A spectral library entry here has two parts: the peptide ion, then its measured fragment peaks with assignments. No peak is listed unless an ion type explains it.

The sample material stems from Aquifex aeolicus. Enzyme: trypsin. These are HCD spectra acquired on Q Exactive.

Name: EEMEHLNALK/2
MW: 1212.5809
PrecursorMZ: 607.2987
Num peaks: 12
231.096 29 a2
259.092 31 b2
445.274 33 y4
478.259 38 y8^2+
558.360 29 y5
598.294 100 parent-H2O^2+
598.784 37 parent-NH3^2+
695.425 46 y6
824.476 39 y7
865.350 31 b7-H2O
936.395 39 b8-H2O
955.501 62 y8
Posterior probability: 99%